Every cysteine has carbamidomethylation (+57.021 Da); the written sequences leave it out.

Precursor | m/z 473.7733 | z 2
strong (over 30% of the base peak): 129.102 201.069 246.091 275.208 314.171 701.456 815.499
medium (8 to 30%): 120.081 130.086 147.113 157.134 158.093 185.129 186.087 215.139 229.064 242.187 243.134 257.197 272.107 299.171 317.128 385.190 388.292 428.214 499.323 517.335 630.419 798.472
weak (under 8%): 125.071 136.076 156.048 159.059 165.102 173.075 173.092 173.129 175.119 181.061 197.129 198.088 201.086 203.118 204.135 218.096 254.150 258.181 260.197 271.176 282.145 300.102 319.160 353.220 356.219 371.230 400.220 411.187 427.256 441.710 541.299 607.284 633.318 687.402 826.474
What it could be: {"MNALEIKK": "99%"}
Mass error: +0.3 ppm
Matched intensity: 77%
Bond coverage: 7 of 7
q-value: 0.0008
Order not fixed by the main ion series: none
What each peak is:
129.102,y1-H2O
130.086,y1-NH3
147.113,y1
157.134,internal-AL-CO
158.093,internal-NA-CO
185.129,internal-AL
186.087,internal-NA
215.139,internal-LE-CO
218.096,a2
229.064,b2-NH3
242.187,internal-IK
243.134,internal-LE
246.091,b2
257.197,y2-H2O
258.181,y2-NH3
275.208,y2
299.171,internal-NAL
300.102,b3-NH3
314.171,internal-ALE
317.128,b3
353.220,internal-EIK-H2O
356.219,internal-LEI
371.230,internal-EIK
388.292,y3
427.256,internal-ALEI
428.214,internal-NALE
499.323,y4-H2O
517.335,y4
630.419,y5
701.456,y6
798.472,y7-NH3
815.499,y7

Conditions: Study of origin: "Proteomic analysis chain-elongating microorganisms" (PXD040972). Conditions of this sample: organism: Clostridium kluyveri-dominated enrichment culture; material: cell pellet; medium: mineral medium. Digestion: trypsin. Spectra were recorded on Q Exactive using HCD fragmentation.